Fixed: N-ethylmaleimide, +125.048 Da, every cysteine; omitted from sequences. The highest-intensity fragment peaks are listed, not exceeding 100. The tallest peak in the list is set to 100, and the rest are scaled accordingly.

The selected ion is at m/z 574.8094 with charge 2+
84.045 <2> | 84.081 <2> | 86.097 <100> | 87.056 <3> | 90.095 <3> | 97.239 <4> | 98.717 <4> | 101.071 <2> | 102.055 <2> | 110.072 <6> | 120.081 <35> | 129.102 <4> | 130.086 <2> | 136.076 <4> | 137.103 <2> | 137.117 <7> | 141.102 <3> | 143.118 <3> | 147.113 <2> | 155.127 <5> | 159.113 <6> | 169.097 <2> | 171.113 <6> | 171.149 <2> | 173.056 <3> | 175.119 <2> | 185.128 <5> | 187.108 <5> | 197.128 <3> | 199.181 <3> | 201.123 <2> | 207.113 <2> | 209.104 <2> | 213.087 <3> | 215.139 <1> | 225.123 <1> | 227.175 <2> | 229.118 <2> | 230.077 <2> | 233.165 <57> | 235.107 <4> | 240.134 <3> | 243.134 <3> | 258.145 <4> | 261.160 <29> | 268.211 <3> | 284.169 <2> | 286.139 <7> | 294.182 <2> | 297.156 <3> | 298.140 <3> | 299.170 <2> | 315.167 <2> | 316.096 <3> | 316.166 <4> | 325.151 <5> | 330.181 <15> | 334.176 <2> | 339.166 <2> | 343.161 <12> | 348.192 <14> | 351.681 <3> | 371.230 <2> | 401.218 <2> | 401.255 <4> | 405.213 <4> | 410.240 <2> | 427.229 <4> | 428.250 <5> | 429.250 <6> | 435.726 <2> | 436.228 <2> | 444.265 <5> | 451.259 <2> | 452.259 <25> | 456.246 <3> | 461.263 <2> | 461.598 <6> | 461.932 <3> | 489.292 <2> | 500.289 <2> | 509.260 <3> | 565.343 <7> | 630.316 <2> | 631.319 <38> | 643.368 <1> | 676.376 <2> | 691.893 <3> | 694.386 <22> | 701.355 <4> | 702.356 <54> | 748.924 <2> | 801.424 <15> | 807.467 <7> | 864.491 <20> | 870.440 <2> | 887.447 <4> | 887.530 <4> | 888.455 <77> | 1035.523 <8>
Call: IFSVAGFQNR(+10) (confident)
Formula: C46[13C]6H79N11[15N]4O14; Theoretical neutral mass: 1147.6014 Da; Precursor mass error: +2.5 ppm; Intensity explained: 67%; Backbone bonds with an ion: 8 of 9; Order not fixed by the main ion series: G6-F7
Fragment assignments: imm(Q-NH3) = 84.045 | imm(L/I) = 86.097 | imm(N) = 87.056 | imm(Q) = 101.071 | imm(F) = 120.081 | internal-VA-CO = 143.118 | internal-SV-CO = 159.113 | internal-SV-H2O = 169.097 | internal-VA = 171.113 | y1 = 185.128 | internal-SV = 187.108 | internal-FS-CO = 207.113 | a2 = 233.165 | internal-FS = 235.107 | internal-SVA-H2O = 240.134 | internal-SVA = 258.145 | b2 = 261.160 | y2 = 299.170 | internal-SVAG = 315.167 | y5²⁺ = 316.166 | b3-H2O = 330.181 | internal-FSV = 334.176 | b3 = 348.192 | y6²⁺ = 351.681 | y7²⁺ = 401.218 | internal-FSVA = 405.213 | y3 = 427.229 | b4-H2O = 429.250 | y8-H2O²⁺ = 435.726 | y8-H2O²⁺ M+1 = 436.228 | b5-H2O = 500.289 | y9-H2O²⁺ = 509.260 | y5 = 631.319 | y6 = 702.356 | y7 = 801.424 | y8-H2O = 870.440 | y8 = 888.455 | y9 = 1035.523

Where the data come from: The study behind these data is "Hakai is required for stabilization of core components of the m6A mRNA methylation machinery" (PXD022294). This one is from Drosophila melanogaster. Sample details: strain: S2R+; material: cells; silac mix: Hakai knockdown (heavy) vs lacZ control knockdown (light), forward. Proteins were subjected to digestion with trypsin. Fragmentation by HCD; spectra measured on Q Exactive Plus.